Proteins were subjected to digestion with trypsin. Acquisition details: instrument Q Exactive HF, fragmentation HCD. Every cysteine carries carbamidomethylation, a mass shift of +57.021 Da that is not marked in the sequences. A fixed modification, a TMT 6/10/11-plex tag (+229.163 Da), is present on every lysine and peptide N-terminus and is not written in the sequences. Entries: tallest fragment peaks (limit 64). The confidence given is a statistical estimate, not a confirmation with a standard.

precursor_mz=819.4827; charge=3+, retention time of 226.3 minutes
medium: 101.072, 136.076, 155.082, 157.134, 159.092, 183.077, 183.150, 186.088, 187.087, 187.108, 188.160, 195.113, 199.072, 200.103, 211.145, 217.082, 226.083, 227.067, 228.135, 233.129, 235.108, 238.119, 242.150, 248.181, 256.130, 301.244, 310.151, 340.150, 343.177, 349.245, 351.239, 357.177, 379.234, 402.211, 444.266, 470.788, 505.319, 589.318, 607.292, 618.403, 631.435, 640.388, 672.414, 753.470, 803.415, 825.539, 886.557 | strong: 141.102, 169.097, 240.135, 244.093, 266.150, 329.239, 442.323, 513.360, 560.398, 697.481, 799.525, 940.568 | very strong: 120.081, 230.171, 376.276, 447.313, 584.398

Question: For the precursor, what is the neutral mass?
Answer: The calculation (m/z − 1.00728) × 3 returns 2455.426 Da.

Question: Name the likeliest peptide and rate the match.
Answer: VLAALQDVQAQGFSPAALAK
ID confidence: 0.99

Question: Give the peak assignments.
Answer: 101.072 (immonium Q) | 120.081 (immonium F) | 141.102 (int. PA-CO) | 169.097 (int. PA) | 186.088 (int. QG) | 200.103 (int. QA) | 228.135 (int. VQ) | 230.171 (tag ion) | 235.108 (int. FS) | 238.119 (int. SPA-H2O) | 240.135 (int. PAA) | 242.150 (int. LQ) | 244.093 (int. QD) | 256.130 (int. SPA) | 301.244 (a(1)) | 329.239 (b(1)) | 357.177 (int. LQD) | 376.276 (y(1)) | 442.323 (b(2)) | 447.313 (y(2)) | 513.360 (b(3)) | 560.398 (y(3)) | 584.398 (b(4)) | 631.435 (y(4)) | 697.481 (b(5)) | 799.525 (y(6)) | 825.539 (b(6)) | 886.557 (y(7)) | 940.568 (b(7))

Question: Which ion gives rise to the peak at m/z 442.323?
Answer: The ion b(2) accounts for m/z 442.323: the first 2 residues (VL), charge 1+.

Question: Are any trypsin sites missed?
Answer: Missed sites: 0.